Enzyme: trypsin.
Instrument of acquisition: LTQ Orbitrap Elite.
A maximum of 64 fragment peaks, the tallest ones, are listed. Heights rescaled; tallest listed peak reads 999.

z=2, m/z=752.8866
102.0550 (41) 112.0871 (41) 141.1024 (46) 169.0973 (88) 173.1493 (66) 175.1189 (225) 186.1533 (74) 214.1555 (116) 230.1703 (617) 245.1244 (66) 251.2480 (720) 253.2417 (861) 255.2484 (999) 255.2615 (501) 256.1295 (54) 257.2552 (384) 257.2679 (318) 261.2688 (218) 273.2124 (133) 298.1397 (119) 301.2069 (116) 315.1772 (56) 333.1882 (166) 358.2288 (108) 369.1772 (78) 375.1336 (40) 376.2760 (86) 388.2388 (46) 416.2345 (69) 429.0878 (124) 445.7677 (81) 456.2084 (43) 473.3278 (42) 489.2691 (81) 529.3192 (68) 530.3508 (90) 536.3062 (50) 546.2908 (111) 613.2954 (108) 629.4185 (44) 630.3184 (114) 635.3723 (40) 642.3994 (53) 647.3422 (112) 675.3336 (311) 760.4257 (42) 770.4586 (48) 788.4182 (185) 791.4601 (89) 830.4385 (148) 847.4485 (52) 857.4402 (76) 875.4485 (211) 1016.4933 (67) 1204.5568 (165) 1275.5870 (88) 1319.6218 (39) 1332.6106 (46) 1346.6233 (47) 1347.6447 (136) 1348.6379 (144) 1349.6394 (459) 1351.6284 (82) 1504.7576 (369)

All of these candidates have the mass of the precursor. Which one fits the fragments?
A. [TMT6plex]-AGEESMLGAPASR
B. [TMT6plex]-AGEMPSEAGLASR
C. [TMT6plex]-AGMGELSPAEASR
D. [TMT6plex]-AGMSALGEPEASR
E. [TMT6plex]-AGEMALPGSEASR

Option C. Looking at matched b and y ions, we get 5 for A, 5 for B, 13 for C, 9 for D and 5 for E.

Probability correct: 99%
Annotated peaks: [(175.12, "y1"), (333.19, "y3"), (630.32, "y6"), (830.44, "y8"), (1016.49, "y10"), (1204.56, "y12"), (301.21, "b1"), (358.23, "b2"), (489.27, "b3"), (546.29, "b4"), (675.33, "b5"), (788.42, "b6"), (875.45, "b7"), (245.12, "y2-NH3"), (315.18, "y3-H2O"), (613.30, "y6-NH3"), (857.44, "b7-H2O"), (273.21, "a1"), (647.34, "a5"), (760.43, "a6"), (847.45, "a7"), (1504.76, "parent"), (256.13, "internal-SPA"), (298.14, "internal-PAE"), (369.18, "internal-PAEA"), (375.13, "internal-GMGE"), (456.21, "internal-PAEAS"), (102.06, "immonium E"), (112.09, "immonium R-NH3"), (230.17, "tag ion")]